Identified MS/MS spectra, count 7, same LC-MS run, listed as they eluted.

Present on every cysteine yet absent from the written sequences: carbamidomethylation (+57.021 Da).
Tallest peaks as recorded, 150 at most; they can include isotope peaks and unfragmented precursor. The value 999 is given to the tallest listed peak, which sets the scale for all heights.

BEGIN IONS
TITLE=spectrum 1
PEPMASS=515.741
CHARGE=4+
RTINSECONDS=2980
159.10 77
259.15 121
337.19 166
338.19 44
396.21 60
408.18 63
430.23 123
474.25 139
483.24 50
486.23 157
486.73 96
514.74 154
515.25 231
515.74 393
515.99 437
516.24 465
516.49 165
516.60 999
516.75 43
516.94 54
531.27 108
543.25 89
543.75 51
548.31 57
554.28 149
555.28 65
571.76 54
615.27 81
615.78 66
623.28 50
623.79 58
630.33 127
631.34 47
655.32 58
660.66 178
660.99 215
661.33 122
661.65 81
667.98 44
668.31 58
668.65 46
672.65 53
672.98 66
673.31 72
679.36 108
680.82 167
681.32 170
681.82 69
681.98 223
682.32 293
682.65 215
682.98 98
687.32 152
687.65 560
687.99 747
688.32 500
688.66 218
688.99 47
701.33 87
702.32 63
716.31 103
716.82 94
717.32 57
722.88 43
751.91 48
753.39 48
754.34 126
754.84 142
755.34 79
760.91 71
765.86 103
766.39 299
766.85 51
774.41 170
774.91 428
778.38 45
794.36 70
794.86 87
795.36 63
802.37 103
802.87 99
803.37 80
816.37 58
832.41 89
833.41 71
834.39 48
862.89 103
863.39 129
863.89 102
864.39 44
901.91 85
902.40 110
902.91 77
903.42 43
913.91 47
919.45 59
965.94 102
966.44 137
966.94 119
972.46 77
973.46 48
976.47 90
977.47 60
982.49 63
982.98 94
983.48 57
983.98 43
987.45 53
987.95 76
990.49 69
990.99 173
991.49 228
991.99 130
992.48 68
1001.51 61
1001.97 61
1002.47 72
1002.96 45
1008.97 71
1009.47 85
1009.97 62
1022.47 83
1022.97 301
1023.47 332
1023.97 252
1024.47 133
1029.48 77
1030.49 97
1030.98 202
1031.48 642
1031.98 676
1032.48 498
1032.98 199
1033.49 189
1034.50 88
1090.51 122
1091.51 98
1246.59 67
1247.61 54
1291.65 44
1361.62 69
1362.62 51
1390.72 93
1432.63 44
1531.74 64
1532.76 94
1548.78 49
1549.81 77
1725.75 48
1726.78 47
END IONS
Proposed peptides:
1) AFTHGVAMSGGGGVNM[Oxidation]ASHQK (99%)
Ion assignments: 259.15 = z2; 337.19 = c3; 338.19 = c3+i; 396.21 = z3; 408.18 = z7(2+); 474.25 = c4; 483.24 = z4; 486.23 = z9(2+); 486.73 = z9(2+)+i; 515.74 = p(4+); 515.99 = p(4+)+i; 516.24 = p(4+)+2i; 516.49 = p(4+)+3i; 531.27 = c5; 543.25 = z11(2+); 543.75 = z11(2+)+i; 554.28 = z5; 555.28 = z5+1; 571.76 = z12(2+); 615.27 = z13(2+); 615.78 = z13(2+)+i; 630.33 = c6; 631.34 = c6+i; 687.32 = p(3+); 716.31 = z15(2+); 716.82 = z15(2+)+i; 717.32 = z15(2+)+2i; 754.34 = c16(2+); 754.84 = c16(2+)+i; 755.34 = c16(2+)+2i; 765.86 = z16(2+); 794.36 = z17(2+); 794.86 = z17(2+)+i; 795.36 = z17(2+)+2i; 816.37 = z7+1; 832.41 = c8; 862.89 = z18(2+); 863.39 = z18(2+)+i; 863.89 = z18(2+)+2i; 864.39 = z18(2+)+3i; 901.91 = c19(2+); 902.40 = c19(2+)+i; 902.91 = c19(2+)+2i; 919.45 = c9; 965.94 = c20(2+); 966.44 = c20(2+)+i; 966.94 = c20(2+)+2i; 972.46 = z9+1; 973.46 = z9+1+i; 976.47 = c10; 977.47 = c10+i; 1029.48 = z10+1; 1032.48 = c11-1; 1033.49 = c11-1+i; 1034.50 = c11-1+2i; 1090.51 = c12; 1091.51 = c12+i; 1246.59 = c14; 1432.63 = z15+1

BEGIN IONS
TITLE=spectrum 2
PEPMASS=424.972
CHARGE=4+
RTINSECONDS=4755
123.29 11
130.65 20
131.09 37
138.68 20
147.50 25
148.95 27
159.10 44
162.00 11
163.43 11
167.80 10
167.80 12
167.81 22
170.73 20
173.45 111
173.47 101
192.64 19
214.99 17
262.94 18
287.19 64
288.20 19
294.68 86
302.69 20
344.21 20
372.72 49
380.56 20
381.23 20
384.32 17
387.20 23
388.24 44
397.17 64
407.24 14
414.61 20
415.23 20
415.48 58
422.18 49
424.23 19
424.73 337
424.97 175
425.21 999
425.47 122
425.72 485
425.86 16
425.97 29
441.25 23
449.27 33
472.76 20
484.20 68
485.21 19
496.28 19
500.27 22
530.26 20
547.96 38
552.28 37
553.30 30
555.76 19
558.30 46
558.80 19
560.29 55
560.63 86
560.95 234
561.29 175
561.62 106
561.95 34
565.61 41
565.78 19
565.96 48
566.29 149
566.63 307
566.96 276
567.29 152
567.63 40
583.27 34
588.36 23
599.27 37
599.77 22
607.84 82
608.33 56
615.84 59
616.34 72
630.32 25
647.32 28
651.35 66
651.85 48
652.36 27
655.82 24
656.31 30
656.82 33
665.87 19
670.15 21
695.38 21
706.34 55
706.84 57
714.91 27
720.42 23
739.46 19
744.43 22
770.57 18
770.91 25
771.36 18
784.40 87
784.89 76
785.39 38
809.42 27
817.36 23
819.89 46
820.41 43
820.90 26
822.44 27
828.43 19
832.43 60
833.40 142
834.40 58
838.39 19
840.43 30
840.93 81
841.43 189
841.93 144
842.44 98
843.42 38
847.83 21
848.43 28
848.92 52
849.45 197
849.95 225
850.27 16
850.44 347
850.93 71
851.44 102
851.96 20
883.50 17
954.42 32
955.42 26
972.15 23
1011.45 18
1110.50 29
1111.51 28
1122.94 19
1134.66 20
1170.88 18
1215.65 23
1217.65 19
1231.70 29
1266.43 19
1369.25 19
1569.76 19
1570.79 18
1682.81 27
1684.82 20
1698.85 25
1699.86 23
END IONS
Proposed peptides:
1) EYSSVFSHGVSITRK (99%)
Ion assignments: 131.09 = z1; 287.19 = z2; 288.20 = z2+i; 294.68 = z5(2+); 344.21 = z6(2+); 372.72 = z7(2+); 388.24 = z3; 397.17 = c3; 441.25 = z8(2+); 484.20 = c4; 583.27 = c5; 588.36 = z5; 599.27 = c11(2+); 599.77 = c11(2+)+i; 607.84 = z11(2+); 651.35 = z12(2+); 651.85 = z12(2+)+i; 655.82 = c12(2+); 656.31 = c12(2+)+i; 706.34 = c13(2+); 706.84 = c13(2+)+i; 744.43 = z7; 784.40 = c14(2+); 784.89 = c14(2+)+i; 817.36 = c7; 954.42 = c8; 955.42 = c8+i; 1011.45 = c9; 1110.50 = c10; 1111.51 = c10+i

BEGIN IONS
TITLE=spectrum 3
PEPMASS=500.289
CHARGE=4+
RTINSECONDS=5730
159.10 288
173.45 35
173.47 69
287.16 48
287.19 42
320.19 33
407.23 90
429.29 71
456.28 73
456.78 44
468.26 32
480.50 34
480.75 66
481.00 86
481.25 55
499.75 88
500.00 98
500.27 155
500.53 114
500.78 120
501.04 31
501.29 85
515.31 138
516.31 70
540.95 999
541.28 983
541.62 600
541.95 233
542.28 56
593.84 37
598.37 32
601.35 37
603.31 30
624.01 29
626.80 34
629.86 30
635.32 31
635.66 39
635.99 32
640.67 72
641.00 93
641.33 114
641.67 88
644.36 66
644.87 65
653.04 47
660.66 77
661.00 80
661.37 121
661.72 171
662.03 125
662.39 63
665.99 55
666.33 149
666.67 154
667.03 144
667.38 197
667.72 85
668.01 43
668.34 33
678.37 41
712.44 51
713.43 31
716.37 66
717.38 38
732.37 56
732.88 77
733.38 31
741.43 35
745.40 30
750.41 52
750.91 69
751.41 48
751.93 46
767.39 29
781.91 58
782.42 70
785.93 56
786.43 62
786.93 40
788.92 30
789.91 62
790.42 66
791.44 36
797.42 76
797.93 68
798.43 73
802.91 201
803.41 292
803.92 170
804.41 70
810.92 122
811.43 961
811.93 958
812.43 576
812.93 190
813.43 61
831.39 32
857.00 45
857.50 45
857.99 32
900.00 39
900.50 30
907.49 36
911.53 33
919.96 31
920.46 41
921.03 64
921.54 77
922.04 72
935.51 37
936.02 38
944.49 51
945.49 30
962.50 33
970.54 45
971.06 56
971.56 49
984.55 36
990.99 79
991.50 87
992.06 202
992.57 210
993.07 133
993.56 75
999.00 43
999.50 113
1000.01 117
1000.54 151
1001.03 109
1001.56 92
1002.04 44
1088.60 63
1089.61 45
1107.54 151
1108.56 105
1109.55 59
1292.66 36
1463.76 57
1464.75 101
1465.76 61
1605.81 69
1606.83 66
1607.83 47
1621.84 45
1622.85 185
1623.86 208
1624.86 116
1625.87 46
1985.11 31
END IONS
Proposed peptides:
1) LAARSPQGLGAFTAVVRQR (90%)
Ion assignments: 159.10 = z1; 287.16 = z2; 429.29 = c4; 456.28 = c9(2+); 456.78 = c9(2+)+i; 593.84 = c12(2+); 601.35 = z11(2+); 629.86 = z12(2+); 644.36 = c13(2+); 644.87 = c13(2+)+i; 712.44 = z6; 741.43 = c7; 785.93 = z15(2+); 857.00 = c17(2+); 857.50 = c17(2+)+i; 857.99 = c17(2+)+2i; 911.53 = c9; 921.03 = c18(2+); 1088.60 = z10; 1089.61 = z10+1

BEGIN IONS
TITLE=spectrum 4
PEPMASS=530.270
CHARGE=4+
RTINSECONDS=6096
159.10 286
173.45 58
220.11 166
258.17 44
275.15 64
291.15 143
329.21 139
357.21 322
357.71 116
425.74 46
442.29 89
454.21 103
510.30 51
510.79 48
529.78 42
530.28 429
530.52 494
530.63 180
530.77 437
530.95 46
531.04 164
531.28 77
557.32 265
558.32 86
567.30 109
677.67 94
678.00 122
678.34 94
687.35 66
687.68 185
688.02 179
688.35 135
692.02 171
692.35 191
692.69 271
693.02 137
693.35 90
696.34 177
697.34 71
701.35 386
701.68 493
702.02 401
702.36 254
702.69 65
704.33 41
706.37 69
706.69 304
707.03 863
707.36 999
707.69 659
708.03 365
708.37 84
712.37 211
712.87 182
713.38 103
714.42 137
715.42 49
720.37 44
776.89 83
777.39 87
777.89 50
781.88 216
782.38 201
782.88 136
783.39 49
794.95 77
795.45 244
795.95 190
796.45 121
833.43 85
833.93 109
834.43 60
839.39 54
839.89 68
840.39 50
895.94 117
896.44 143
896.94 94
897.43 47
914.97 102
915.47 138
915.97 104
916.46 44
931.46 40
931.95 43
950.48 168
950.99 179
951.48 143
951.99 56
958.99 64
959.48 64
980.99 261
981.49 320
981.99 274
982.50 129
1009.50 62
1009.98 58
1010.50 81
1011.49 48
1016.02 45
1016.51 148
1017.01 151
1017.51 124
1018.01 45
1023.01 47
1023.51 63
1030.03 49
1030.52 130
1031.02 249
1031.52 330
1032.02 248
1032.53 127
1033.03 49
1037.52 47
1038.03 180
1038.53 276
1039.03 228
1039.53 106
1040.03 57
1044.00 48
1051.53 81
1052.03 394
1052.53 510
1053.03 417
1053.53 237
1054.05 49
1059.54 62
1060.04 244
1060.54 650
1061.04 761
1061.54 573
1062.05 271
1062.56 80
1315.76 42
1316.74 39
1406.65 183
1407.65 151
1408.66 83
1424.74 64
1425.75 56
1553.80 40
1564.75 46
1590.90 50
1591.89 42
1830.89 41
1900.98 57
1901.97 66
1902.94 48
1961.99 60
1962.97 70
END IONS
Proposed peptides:
1) AMAYLESINCVHRDIAVR (99%)
Ion assignments: 159.10 = z1; 220.11 = c2; 258.17 = z2; 291.15 = c3; 329.21 = z3; 357.21 = z6(2+); 357.71 = z6(2+)+i; 425.74 = z7(2+); 442.29 = z4; 454.21 = c4; 557.32 = z5; 558.32 = z5+1; 567.30 = c5; 677.67 = z17(3+); 678.00 = z17(3+)+i; 678.34 = z17(3+)+2i; 706.69 = p(3+); 712.37 = z12(2+); 712.87 = z12(2+)+i; 714.42 = z6+1; 715.42 = z6+1+i; 776.89 = z13(2+); 777.39 = z13(2+)+i; 777.89 = z13(2+)+2i; 781.88 = c13(2+); 782.38 = c13(2+)+i; 782.88 = c13(2+)+2i; 783.39 = c13(2+)+3i; 833.43 = z14(2+); 833.93 = z14(2+)+i; 834.43 = z14(2+)+2i; 839.39 = c14(2+); 839.89 = c14(2+)+i; 840.39 = c14(2+)+2i; 895.94 = c15(2+); 896.44 = c15(2+)+i; 896.94 = c15(2+)+2i; 914.97 = z15(2+); 915.47 = z15(2+)+i; 915.97 = z15(2+)+2i; 931.46 = c16(2+); 931.95 = c16(2+)+i; 950.48 = z16(2+); 950.99 = z16(2+)+i; 951.48 = z16(2+)+2i; 951.99 = z16(2+)+3i; 980.99 = c17(2+); 981.49 = c17(2+)+i; 981.99 = c17(2+)+2i; 982.50 = c17(2+)+3i; 1010.50 = c9; 1059.54 = p(2+); 1406.65 = c12; 1407.65 = c12+i; 1408.66 = c12+2i; 1424.74 = z12+1; 1425.75 = z12+1+i; 1900.98 = z16+1

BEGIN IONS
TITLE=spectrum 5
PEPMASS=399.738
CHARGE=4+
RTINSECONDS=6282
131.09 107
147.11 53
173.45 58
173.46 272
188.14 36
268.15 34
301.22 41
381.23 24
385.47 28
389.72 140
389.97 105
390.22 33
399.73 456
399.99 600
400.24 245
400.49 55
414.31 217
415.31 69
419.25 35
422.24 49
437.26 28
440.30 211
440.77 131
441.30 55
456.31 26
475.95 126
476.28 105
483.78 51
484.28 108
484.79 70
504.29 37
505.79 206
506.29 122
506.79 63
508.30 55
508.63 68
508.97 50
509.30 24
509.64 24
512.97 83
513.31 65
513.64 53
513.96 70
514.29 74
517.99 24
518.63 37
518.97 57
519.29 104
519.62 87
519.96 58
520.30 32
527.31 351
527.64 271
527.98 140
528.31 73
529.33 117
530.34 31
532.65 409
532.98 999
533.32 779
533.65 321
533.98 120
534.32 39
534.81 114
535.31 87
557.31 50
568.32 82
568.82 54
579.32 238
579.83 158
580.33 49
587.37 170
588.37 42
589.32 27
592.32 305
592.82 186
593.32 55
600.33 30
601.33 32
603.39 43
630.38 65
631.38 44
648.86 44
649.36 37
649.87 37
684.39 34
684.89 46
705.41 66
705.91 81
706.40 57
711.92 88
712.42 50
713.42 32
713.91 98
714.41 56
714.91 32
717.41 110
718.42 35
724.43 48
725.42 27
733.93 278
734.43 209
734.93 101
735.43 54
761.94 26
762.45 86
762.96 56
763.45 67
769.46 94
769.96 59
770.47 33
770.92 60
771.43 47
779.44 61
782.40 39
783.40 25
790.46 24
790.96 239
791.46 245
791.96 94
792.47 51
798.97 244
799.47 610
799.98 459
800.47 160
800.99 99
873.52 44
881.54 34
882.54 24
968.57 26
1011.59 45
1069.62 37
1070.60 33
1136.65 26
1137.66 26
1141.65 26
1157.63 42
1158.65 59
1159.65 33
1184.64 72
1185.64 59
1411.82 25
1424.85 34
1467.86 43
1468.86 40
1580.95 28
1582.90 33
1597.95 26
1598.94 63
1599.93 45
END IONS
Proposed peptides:
1) GILIDTSRHFLPVK (99%)
Ion assignments: 131.09 = z1; 147.11 = y1; 188.14 = c2; 301.22 = c3; 399.73 = p(4+); 399.99 = p(4+)+i; 400.24 = p(4+)+2i; 400.49 = p(4+)+3i; 414.31 = c4; 415.31 = c4+i; 437.26 = c8(2+); 440.30 = z4; 440.77 = z7(2+); 441.30 = z4+i; 456.31 = y4; 484.28 = z8(2+); 484.79 = z8(2+)+i; 505.79 = c9(2+); 508.30 = z13(3+); 508.63 = z13(3+)+i; 508.97 = z13(3+)+2i; 532.65 = p(3+); 534.81 = z9(2+); 535.31 = z9(2+)+i; 579.32 = c10(2+); 579.83 = c10(2+)+i; 580.33 = c10(2+)+2i; 587.37 = z5; 588.37 = z5+1; 592.32 = z10(2+); 592.82 = z10(2+)+i; 593.32 = z10(2+)+2i; 603.39 = y5; 630.38 = c6; 631.38 = c6+i; 648.86 = z11(2+); 649.36 = z11(2+)+i; 649.87 = z11(2+)+2i; 684.39 = c12(2+); 684.89 = c12(2+)+i; 705.41 = z12(2+); 705.91 = z12(2+)+i; 717.41 = c7; 718.42 = c7+i; 724.43 = z6; 733.93 = c13(2+); 734.43 = c13(2+)+i; 734.93 = c13(2+)+2i; 735.43 = c13(2+)+3i; 761.94 = z13(2+); 873.52 = c8; 881.54 = z7+1; 882.54 = z7+1+i; 968.57 = z8+1; 1069.62 = z9+1; 1157.63 = c10; 1184.64 = z10+1; 1185.64 = z10+1+i

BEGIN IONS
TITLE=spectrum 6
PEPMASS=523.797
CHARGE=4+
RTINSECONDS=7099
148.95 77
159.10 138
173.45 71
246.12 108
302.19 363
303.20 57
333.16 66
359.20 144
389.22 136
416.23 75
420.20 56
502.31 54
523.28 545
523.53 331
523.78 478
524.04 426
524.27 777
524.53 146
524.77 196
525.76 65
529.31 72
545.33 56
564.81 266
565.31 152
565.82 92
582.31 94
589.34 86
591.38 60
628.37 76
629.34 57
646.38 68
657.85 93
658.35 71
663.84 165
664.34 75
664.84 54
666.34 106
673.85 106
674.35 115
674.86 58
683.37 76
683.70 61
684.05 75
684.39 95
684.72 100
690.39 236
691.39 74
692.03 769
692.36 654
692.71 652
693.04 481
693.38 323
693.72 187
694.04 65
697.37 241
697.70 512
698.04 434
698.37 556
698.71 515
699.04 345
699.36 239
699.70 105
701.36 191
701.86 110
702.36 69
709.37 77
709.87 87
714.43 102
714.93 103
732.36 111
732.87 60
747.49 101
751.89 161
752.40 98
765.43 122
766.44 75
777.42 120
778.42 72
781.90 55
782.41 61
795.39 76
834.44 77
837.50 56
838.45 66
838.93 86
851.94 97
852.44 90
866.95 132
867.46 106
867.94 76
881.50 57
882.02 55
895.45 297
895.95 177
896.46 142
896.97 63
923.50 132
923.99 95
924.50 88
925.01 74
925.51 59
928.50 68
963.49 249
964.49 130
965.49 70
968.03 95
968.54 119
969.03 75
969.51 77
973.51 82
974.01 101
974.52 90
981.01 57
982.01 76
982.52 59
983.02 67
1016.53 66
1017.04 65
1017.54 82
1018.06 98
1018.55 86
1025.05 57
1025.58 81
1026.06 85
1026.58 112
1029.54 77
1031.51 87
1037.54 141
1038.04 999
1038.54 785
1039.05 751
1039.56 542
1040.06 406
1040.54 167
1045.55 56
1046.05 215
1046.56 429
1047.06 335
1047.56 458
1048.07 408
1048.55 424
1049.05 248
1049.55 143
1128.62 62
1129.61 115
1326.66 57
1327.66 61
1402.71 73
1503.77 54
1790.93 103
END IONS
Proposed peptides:
1) ILFSIREPIANRVFSSSR (90%)
Ion assignments: 159.10 = z1; 333.16 = z3; 420.20 = z4; 591.38 = c5; 666.34 = z6; 673.85 = z12(2+); 674.35 = z12(2+)+i; 714.43 = c12(2+); 747.49 = c6; 751.89 = z13(2+); 752.40 = z13(2+)+i; 837.50 = c14(2+); 838.45 = y7; 968.03 = c17(2+); 968.54 = c17(2+)+i

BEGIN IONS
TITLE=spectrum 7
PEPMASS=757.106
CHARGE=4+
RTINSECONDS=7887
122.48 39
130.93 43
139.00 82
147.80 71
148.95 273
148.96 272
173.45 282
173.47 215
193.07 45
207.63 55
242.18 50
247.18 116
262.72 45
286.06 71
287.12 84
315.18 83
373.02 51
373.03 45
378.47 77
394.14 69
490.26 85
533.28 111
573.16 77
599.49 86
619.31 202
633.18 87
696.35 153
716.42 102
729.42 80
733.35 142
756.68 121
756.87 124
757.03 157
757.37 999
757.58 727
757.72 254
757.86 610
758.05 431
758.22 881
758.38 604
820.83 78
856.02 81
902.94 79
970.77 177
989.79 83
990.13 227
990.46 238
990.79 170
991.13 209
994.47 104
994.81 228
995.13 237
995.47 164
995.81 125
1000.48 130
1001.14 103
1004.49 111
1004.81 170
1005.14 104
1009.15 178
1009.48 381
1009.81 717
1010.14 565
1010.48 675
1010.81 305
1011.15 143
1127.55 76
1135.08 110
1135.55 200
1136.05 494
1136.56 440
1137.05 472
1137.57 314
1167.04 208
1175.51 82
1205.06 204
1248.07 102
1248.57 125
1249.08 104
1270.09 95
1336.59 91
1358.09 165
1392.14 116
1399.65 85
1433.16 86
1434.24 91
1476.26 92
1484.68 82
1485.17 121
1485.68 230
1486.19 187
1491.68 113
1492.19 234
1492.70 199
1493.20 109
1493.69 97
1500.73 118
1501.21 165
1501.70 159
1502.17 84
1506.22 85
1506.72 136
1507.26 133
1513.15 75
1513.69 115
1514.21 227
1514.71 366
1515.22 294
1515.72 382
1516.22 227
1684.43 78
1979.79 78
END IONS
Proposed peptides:
1) TKNEENYATVVGYSAFLHCEYFASPK (90%)
Ion assignments: 247.18 = c2; 315.18 = z3; 490.26 = c4; 533.28 = z5; 619.31 = c5; 696.35 = z6; 733.35 = c6; 1009.15 = p(3+); 1009.48 = p(3+)+i; 1009.81 = p(3+)+2i; 1010.14 = p(3+)+3i

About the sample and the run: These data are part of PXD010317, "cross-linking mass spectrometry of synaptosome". Source species: Mus musculus. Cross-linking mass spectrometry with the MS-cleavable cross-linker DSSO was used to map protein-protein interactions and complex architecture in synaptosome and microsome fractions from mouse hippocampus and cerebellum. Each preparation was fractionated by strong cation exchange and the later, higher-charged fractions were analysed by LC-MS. Protease: trypsin. The measurements used LTQ Orbitrap Elite as the mass spectrometer and ETD for fragmentation.